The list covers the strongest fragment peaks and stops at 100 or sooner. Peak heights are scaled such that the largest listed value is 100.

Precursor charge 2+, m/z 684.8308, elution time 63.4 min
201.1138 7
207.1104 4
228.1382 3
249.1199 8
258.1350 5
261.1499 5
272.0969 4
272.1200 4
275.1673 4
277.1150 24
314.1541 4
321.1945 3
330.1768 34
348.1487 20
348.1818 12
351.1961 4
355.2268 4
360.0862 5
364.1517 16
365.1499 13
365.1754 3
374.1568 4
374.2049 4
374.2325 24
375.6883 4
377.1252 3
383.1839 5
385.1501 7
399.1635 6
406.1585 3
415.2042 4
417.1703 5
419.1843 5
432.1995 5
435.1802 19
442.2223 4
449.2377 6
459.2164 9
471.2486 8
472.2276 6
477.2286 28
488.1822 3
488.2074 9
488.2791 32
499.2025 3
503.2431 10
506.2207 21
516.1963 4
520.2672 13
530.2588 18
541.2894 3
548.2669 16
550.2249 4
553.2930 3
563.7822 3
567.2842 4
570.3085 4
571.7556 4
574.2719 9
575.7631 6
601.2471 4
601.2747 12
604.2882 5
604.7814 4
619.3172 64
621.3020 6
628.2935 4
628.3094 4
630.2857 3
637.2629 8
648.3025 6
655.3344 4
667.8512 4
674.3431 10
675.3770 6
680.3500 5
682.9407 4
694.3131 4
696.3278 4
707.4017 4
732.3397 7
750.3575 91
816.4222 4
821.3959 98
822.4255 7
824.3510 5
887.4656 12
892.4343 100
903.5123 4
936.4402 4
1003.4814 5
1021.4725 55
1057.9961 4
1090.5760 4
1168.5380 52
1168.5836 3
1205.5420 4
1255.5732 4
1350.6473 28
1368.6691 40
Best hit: LSFEAAMMNLGGK, 99%
Mods: none; Chemical formula: C59H97N15O18S2; Theoretical neutral mass: 1367.6577 Da; Precursor mass error: -7.8 ppm; Cleavages seen: 10 of 12; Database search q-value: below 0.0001; Measured neutral mass: 1367.647 Da; Stretches of unproven order: G11-K13
Identified fragments: {"internal FE-28": 249.1199, "y3": 261.1499, "internal EAA": 272.1200, "internal FE": 277.1150, "b3-18": 330.1768, "y4": 374.2325, "y7^2+": 375.6883, "a4": 449.2377, "b4-18": 459.2164, "y5-17": 471.2486, "b4": 477.2286, "y5": 488.2791, "b5-18": 530.2588, "b5": 548.2669, "y11-18^2+": 575.7631, "b6": 619.3172, "y12^2+": 628.2935, "b7-18": 732.3397, "b7": 750.3575, "y8": 821.3959, "y9": 892.4343, "y10-18": 1003.4814, "y10": 1021.4725, "y11": 1168.5380, "b12-17": 1205.5420, "y12": 1255.5732}

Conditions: Digestion: trypsin.